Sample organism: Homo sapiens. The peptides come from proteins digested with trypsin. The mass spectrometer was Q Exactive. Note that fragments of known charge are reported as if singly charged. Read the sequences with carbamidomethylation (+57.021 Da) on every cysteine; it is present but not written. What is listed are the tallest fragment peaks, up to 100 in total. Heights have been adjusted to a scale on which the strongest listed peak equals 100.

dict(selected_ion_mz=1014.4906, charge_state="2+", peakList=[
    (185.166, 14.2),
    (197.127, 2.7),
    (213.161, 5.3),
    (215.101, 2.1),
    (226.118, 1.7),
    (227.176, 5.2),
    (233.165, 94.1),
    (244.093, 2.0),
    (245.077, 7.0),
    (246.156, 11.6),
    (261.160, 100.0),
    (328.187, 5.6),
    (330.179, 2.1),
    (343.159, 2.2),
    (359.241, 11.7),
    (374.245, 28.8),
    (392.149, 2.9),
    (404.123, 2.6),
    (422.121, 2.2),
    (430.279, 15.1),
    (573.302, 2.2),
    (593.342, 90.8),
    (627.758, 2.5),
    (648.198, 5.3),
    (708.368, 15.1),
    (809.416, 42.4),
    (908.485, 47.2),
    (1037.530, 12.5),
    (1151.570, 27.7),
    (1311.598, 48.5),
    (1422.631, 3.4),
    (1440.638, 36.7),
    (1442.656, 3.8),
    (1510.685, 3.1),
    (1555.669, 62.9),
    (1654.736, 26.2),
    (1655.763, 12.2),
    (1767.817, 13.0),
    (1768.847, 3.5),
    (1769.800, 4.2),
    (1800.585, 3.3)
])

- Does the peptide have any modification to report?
  Negative.

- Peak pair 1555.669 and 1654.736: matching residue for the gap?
  Here the gap is 99.067, a match for valine (V) with its residue mass of 99.068.

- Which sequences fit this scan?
  FILVDECNEVTDYAIAR (near certain)

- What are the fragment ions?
  185.166 (internal LV-CO) | 213.161 (internal LV) | 215.101 (internal VD) | 227.176 (internal IL) | 233.165 (a2) | 244.093 (internal NE) | 245.077 (internal DE) | 246.156 (y2) | 261.160 (b2) | 328.187 (internal LVD) | 343.159 (internal NEV) | 359.241 (y3) | 374.245 (b3) | 404.123 (internal ECN) | 430.279 (y4) | 593.342 (y5) | 708.368 (y6) | 809.416 (y7) | 908.485 (y8) | 1037.530 (y9) | 1151.570 (y10) | 1311.598 (y11) | 1422.631 (y12-H2O) | 1440.638 (y12) | 1555.669 (y13) | 1654.736 (y14) | 1767.817 (y15)

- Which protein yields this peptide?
  DNA replication licensing factor MCM6 (MCM6, Q14566), residues 534 to 550.